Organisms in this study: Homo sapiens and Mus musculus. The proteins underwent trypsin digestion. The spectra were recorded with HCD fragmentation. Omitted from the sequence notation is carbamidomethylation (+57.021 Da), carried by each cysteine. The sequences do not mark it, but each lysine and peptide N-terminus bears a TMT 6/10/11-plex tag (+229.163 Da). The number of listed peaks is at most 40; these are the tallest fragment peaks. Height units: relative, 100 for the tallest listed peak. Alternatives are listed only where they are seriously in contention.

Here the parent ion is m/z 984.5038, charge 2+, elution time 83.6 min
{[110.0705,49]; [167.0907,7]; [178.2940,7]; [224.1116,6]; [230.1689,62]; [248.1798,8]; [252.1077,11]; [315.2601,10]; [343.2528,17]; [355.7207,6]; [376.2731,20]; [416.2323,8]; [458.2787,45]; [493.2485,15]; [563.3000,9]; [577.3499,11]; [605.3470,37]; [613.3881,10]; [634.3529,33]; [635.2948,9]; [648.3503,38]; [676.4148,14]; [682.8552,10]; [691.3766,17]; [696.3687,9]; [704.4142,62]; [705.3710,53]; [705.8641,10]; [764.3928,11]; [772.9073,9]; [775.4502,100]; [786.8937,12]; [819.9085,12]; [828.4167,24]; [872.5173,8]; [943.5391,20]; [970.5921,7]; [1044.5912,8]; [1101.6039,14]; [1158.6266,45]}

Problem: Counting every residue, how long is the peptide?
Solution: 16 residues long.

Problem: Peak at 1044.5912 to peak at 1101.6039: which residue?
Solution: The residue matching the gap of 57.0127 is glycine (G), residue mass 57.0215.

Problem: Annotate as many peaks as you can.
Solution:
343.2528 → b1
458.2787 → b2
605.3470 → b3
704.4142 → b4
775.4502 → b5
943.5391 → b7
1044.5912 → b8
1101.6039 → b9
1158.6266 → b10
648.3503 → b11++
705.3710 → b12++
786.8937 → b13++
696.3687 → b12-H2O++
828.4167 → b14-H2O++
315.2601 → a1
577.3499 → a3
676.4148 → a4
224.1116 → HN-CO internal
252.1077 → HN internal
110.0705 → imm H
230.1689 → cleaved tag

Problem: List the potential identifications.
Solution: LDFVAPATGGHNYTLY (99%)

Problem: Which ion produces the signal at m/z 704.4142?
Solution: The ion at m/z 704.4142 is b4, corresponding to the first 4 residues (LDFV), charge 1+.

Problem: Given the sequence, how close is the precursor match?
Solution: The calculated m/z equals 984.5069; accordingly, the error equals -3.1 ppm.

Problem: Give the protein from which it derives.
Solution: U5 small nuclear ribonucleoprotein 200 kDa helicase (Snrnp200, Q6P4T2, Mus musculus), residues 2092 to 2107.

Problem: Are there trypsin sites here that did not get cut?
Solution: Missed sites: 0.